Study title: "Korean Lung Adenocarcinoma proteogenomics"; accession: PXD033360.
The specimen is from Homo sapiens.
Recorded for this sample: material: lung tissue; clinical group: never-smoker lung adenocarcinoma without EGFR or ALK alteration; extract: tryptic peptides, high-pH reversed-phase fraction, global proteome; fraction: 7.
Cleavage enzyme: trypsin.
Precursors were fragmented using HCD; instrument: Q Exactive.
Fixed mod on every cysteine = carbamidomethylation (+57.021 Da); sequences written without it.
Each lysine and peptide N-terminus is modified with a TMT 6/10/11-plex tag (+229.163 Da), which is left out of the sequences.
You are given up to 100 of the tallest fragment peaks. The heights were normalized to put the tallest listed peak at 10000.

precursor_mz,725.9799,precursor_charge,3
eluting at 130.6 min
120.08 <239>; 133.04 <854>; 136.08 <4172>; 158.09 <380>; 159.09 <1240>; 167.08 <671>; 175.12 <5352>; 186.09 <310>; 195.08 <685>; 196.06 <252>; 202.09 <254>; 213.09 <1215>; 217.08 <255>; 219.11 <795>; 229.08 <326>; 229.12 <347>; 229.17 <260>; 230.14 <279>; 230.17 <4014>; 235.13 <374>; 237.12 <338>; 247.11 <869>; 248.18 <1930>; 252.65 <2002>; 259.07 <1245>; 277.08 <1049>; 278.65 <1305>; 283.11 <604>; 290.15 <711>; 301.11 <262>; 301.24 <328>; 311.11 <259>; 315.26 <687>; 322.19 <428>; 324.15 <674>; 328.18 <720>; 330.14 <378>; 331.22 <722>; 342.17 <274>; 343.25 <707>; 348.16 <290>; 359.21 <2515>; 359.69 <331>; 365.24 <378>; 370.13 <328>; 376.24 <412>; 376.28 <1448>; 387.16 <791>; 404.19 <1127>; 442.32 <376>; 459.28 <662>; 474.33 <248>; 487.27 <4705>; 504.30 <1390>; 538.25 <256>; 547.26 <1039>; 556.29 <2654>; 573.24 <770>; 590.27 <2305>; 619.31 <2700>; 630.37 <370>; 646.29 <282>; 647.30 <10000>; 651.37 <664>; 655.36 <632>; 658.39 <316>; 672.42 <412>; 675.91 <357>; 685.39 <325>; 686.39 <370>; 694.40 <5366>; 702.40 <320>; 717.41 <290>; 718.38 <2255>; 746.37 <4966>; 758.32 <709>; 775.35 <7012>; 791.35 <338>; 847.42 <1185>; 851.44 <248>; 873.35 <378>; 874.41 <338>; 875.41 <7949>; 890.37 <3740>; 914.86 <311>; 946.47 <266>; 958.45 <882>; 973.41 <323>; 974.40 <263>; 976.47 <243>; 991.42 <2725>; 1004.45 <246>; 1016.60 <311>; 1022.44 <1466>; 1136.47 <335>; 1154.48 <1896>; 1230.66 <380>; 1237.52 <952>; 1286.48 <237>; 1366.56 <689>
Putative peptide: EQCVEM[Oxidation]YTDGQWNDR
Conf.: 99%
PTMs: oxidation on M6
Chemical formula: C87[13C]4H135N24[15N]O33S2
Error: -1.0 ppm
Residues the ladder does not order: G10-Q11
Interpreted peaks:
133.04	imm. C(cam)
136.08	imm. Y
158.09	y1-NH3
159.09	imm. W
175.12	y1
186.09	internal-GQ
217.08	internal-TD
229.12	internal-VE
230.17	tag ion
259.07	internal-EM[Oxidation]-H2O
277.08	internal-EM[Oxidation]
283.11	internal-M[Oxidation]Y-CO
290.15	y2
301.11	internal-DGQ
311.11	internal-M[Oxidation]Y
331.22	a1
359.21	b1
387.16	y3-NH3
404.19	y3
459.28	a2
487.27	b2
573.24	y4-NH3
590.27	y4
619.31	a3
647.30	b3
718.38	a4
746.37	b4
758.32	y6-NH3
775.35	y6
847.42	a5
873.35	y7-NH3
875.41	b5
890.37	y7
958.45	b6-CH4SO
973.41	y8-H2O
974.40	y8-NH3
991.42	y8
1004.45	b6-H2O
1022.44	b6
1136.47	y9-H2O
1154.48	y9
1237.52	y10-CH4SO
1366.56	y11-CH4SO